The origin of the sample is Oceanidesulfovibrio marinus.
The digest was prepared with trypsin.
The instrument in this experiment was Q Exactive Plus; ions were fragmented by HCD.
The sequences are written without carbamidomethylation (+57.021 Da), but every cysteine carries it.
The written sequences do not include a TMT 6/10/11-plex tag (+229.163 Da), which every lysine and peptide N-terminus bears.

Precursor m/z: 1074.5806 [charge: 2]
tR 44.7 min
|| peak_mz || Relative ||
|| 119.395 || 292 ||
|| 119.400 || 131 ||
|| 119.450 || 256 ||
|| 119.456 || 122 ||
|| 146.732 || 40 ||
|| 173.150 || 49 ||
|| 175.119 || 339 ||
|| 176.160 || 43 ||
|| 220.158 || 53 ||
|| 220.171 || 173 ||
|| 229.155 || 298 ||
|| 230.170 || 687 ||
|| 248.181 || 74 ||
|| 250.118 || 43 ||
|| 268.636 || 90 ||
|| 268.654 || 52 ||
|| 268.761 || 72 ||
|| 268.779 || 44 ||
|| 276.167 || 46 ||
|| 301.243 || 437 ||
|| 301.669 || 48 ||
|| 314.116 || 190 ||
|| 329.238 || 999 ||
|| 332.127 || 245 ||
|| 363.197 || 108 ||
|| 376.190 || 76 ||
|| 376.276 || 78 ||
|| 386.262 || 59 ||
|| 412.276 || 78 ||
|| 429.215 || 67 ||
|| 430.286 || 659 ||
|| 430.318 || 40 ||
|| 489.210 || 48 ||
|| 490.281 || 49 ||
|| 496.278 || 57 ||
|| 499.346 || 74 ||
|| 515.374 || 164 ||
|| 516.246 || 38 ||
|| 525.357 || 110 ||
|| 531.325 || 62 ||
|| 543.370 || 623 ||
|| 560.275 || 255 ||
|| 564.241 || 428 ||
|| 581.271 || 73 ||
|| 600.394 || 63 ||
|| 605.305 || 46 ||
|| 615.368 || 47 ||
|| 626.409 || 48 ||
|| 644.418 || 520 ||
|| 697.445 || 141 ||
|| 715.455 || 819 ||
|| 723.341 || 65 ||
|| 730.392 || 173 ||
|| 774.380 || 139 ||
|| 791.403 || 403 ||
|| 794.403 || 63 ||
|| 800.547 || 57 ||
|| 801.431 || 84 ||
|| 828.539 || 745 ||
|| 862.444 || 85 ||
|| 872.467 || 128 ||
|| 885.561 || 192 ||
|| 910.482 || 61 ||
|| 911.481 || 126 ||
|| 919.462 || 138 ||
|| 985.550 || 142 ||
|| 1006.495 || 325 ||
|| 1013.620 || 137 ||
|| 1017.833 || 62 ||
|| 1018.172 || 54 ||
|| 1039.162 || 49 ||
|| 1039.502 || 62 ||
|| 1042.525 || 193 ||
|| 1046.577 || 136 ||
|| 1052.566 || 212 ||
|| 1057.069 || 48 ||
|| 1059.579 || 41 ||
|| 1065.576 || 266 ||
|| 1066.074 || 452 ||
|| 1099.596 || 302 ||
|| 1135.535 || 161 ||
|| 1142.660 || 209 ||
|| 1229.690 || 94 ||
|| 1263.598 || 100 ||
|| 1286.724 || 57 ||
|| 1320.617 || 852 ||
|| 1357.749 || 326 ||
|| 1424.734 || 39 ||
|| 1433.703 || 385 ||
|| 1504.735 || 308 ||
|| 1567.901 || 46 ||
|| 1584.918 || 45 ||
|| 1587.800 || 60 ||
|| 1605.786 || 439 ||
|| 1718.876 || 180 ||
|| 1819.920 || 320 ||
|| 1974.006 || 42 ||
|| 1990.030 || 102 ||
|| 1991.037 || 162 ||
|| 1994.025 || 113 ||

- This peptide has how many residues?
  Its length is 18 residues.

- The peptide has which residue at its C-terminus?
  R, arginine.

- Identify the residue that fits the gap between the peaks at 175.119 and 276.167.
  Here the gap is 101.048, a match for threonine (T) with its residue mass of 101.048.

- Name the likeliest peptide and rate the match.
  VTITAIGQESGAPLW[+31.9898]STR (90%)

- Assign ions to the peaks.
  175.12 = y1; 230.17 = intact tag; 276.17 = y2; 301.24 = a1; 329.24 = b1; 363.20 = y3; 412.28 = b2-H2O; 429.22 = internal PLW[+31.9898]; 430.29 = b2; 515.37 = a3; 516.25 = internal PLW[+31.9898]S; 525.36 = b3-H2O; 543.37 = b3; 564.24 = y4-NH3; 581.27 = y4; 626.41 = b4-H2O; 644.42 = b4; 697.45 = b5-H2O; 715.46 = b5; 774.38 = y6-NH3; 791.40 = y6; 800.55 = a6; 828.54 = b6; 862.44 = y7; 885.56 = b7; 919.46 = y8; 1006.50 = y9; 1013.62 = b8; 1065.58 = p-H2O^2+; 1066.07 = p-NH3^2+; 1135.54 = y10; 1142.66 = b9; 1229.69 = b10; 1263.60 = y11; 1286.72 = b11; 1320.62 = y12; 1357.75 = b12; 1433.70 = y13; 1504.74 = y14; 1567.90 = b14; 1605.79 = y15; 1718.88 = y16; 1819.92 = y17

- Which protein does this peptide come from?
  Uncharacterized protein (DQK91_17765, A0A6P1ZCB2), residues 67 to 84.